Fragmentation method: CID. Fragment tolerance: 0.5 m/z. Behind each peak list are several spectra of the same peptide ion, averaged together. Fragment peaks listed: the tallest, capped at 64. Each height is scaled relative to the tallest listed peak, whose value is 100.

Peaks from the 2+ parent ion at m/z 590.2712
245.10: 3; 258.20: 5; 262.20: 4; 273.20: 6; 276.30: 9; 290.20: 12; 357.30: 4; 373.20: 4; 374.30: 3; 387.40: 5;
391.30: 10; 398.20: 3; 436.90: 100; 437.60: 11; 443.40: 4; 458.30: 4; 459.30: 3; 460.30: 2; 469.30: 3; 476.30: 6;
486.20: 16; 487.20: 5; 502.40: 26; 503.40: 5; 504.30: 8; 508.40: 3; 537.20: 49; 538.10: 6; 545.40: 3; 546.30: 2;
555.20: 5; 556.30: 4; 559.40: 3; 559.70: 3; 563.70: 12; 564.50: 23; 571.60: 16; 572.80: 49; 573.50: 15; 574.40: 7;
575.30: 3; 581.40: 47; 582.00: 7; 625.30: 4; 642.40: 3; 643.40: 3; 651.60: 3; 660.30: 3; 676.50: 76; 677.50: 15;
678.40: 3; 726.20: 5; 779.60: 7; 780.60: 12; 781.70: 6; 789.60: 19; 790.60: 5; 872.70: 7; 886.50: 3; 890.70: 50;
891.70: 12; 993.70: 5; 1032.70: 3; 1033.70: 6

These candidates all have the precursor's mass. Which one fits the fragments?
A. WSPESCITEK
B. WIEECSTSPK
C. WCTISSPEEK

Selected: C, WCTISSPEEK. The number of matched b and y ions is 3 for A, 2 for B and 11 for C.

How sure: 0.99
Ion assignments: 436.90 [y8-H2O^2], 676.50 [y6], 890.70 [y8], 581.40 [prec-H2O^2], 502.40 [y4], 789.60 [y7], 677.50 [y6 isotope], 573.50 [b5-H2O], 891.70 [y8 isotope], 290.20 [b2], 391.30 [b3], 276.30 [y2], 504.30 [b4], 574.40 [b5-H2O isotope], 1033.70 [b9], 476.30 [a4], 387.40 [y3-H2O], 503.40 [y4 isotope], 790.60 [y7 isotope], 258.20 [y2-H2O], 993.70 [y9], 373.20 [b3-H2O], 262.20 [a2], 886.50 [b8-H2O]